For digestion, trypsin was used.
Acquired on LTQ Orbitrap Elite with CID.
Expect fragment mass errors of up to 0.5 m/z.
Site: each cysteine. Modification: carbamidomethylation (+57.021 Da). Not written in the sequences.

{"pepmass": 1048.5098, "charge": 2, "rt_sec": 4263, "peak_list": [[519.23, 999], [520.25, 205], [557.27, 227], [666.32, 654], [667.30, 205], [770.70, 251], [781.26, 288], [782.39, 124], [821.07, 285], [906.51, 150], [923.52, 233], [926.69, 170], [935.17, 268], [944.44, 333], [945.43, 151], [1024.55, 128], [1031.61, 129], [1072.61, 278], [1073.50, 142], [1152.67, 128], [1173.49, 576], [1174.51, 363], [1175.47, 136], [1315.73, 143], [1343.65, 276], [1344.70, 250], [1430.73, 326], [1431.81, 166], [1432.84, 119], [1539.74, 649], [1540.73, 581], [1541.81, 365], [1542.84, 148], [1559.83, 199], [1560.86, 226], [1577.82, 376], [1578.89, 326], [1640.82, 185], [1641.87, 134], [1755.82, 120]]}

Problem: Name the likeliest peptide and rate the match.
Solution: NLLDTPVK[Acetyl]TQYDFPSCR
Estimated probability: 0.99
Other candidates: none close

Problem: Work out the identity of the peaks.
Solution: 519.23 y4; 666.32 y5; 1539.74 y12; 1540.73 y12 isotope; 1173.49 y9; 1577.82 b13; 1174.51 y9 isotope; 944.44 y7; 1578.89 b13 isotope; 1430.73 b12; 781.26 y6; 821.07 y13^2+; 1072.61 y8; 1343.65 y10; 935.17 y15^2+; 770.70 y12^2+; 1344.70 y10 isotope; 923.52 b8; 557.27 b5; 1560.86 b13-17; 520.25 y4 isotope; 667.30 y5 isotope; 1559.83 b13-18; 1640.82 y13; 1431.81 b12 isotope; 945.43 y7 isotope; 906.51 b8-17; 1315.73 b11; 1073.50 y8 isotope; 1641.87 y13 isotope; 1152.67 b10; 1024.55 b9; 782.39 y6 isotope; 1755.82 y14

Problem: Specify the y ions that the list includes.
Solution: y4, y5, y6, y7, y8, y9, y10, y12, y13, y14 and y15.

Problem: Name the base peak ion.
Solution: The peak at m/z 519.23 comes from y4, that is, the last 4 residues (PSCR), charge 1+.

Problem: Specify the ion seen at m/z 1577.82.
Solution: m/z 1577.82: b13, the first 13 residues (NLLDTPVKTQYDF), charge 1+.

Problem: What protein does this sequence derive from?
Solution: Methylcytosine dioxygenase TET2 (TET2, Q6N021), residues 1118 to 1134.